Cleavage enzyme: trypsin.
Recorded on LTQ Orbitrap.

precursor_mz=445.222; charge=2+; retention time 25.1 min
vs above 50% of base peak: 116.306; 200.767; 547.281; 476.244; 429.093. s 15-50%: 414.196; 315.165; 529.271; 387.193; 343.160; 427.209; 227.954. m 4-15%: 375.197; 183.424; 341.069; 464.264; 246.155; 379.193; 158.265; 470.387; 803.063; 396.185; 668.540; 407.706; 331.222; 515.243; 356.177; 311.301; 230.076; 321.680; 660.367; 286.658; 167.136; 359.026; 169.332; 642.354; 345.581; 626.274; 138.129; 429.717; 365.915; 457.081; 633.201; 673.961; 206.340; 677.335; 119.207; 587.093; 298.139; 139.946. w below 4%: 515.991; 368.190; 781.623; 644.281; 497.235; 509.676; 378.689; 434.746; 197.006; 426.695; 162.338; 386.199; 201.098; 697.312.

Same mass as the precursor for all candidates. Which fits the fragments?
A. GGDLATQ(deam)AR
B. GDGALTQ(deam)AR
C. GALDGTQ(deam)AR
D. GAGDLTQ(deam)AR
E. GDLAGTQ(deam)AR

Candidate A.

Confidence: 99%
Fragment annotation: b3 (230.076), y2 (246.155), a4 (315.165), y6-H2O²⁺ (321.680), b4 (343.160), y3 (375.197), y7-H2O²⁺ (379.193), a5 (386.199), b5-H2O (396.185), y8-H2O²⁺ (407.706), b5 (414.196), y4 (476.244), b6-H2O (497.235), b6 (515.243), y5-H2O (529.271), y5 (547.281), b7-H2O (626.274), y6-H2O (642.354), b7 (644.281), y6 (660.367), b8-H2O (697.312)